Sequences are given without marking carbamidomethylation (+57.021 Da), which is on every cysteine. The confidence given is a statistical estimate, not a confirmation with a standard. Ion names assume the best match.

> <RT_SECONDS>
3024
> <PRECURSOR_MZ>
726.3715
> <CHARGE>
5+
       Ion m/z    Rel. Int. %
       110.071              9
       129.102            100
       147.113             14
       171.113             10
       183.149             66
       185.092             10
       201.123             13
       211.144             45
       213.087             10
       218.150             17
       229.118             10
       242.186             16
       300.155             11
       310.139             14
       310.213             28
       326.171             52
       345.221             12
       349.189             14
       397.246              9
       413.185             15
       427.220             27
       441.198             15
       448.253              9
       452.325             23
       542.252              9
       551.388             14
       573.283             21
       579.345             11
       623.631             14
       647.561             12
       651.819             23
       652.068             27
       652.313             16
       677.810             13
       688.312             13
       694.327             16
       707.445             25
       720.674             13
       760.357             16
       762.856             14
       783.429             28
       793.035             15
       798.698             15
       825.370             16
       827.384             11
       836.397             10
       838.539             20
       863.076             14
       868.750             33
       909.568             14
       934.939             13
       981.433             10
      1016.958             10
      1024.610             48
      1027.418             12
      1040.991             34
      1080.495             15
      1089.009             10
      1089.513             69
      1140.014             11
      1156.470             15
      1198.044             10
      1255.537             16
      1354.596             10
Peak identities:
mz,ion
147.113,y1
218.150,y2
349.189,y3
573.283,y5
688.312,y6
825.370,y7
413.185,y7^2+
1027.418,y9
1156.470,y10
1255.537,y11
1354.596,y12
677.810,y12^2+
762.856,y14^2+
827.384,y15^2+
934.939,y17^2+
623.631,y17^3+
1040.991,y19^2+
694.327,y19^3+
1089.513,y20^2+
1140.014,y21^2+
760.357,y21^3+
798.698,y22^3+
836.397,y23^3+
868.750,y24^3+
242.186,b2
452.325,b4
551.388,b5
838.539,b8
909.568,b9
1024.610,b10
129.102,y1-H2O
201.123,y2-NH3
1080.495,y20-H2O^2+
707.445,b7-H2O
171.113,int. GI
183.149,int. IP-CO
185.092,int. DP-CO
211.144,int. IP
213.087,int. DP
229.118,int. LD
300.155,int. LAD
310.139,int. PPD
310.213,int. PIV
326.171,int. DPL
397.246,int. PIVS
427.220,int. PLDT
441.198,int. DPLD
110.071,imm. H
Ranking:
1) KIPIVSSLADPLDTPPDSKEGIVVESN[Deamidated]HDSHMAK	almost certain, 98%
Molecular formula: C157H255N41O55S | Calculated mass: 3626.8138 Da | Error: +2.0 ppm | Cleavages seen: 24 of 33 | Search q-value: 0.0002 | From protein: Na(+)/H(+) exchange regulatory cofactor NHE-RF3 (PDZK1, Q5T2W1) | Protein's organism: Homo sapiens | Residues whose order the peaks leave open: K1-I2, P3-I4, S6-L8, P16-D17, S18-K19, G21-I22, S26-N27, S30-H31

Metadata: Organism: Homo sapiens. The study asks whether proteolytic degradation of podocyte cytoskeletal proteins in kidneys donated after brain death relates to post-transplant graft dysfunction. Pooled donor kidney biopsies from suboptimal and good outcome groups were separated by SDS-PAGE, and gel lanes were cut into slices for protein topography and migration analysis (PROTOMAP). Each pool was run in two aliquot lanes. Sample details: run type: fraction series; material: kidney cortex biopsy, pooled; fraction: gel slice 11. Cleaved with trypsin. Recorded on Q Exactive HF.